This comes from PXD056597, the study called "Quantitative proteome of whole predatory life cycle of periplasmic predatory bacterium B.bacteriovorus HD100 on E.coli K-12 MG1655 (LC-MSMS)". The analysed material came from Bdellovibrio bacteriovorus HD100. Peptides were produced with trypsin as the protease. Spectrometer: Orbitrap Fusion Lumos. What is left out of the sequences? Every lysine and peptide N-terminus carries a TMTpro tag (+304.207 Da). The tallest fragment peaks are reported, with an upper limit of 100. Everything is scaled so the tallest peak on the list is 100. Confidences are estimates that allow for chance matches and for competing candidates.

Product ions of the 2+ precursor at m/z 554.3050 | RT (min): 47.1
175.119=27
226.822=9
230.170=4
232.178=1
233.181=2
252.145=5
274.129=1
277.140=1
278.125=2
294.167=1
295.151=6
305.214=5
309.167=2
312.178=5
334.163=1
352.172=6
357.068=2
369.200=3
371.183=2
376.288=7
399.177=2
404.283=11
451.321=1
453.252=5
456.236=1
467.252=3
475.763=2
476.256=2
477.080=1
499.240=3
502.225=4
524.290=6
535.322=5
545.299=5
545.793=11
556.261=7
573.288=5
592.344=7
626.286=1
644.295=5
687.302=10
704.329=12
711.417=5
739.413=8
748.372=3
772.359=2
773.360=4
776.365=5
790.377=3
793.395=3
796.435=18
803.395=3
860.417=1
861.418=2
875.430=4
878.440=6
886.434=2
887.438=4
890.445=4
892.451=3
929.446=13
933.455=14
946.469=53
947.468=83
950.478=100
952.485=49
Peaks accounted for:
- y1 +R, 175.119
- y2 +H, 312.178
- y3 +G, 369.200
- y5 +GF, 573.288
- y6 +M, 704.329
- b1 +V, 404.283
- b2 +M, 535.322
- b3 +G, 592.344
- b4 +F, 739.413
- b5 +G, 796.435
- b6^2 +H, 467.252
- y2-H2O, 294.167
- y2-NH3, 295.151
- y3-NH3, 352.172
- y4-NH3, 499.240
- y5-NH3, 556.261
- y6-NH3, 687.302
- a1, 376.288
- a4, 711.417
- parent-H2O^2, 545.299
- parent-NH3^2, 545.793
- int. GFGH, 399.177
- whole tag, 305.214
ID: VMGFGHR
Confidence: 99%
PTMs: only the fixed ones
Chemical formula: C43[13C]7H79N13[15N]2O11S
Theoretical neutral mass: 1106.5980 Da
Mass error: -2.3 ppm
Intensity explained: 29%
Bond coverage: 6 of 6
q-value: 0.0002
Source protein: Citrate synthase (cit, Q6MK98)
Location: 268-274
Measured neutral mass: 1106.595 Da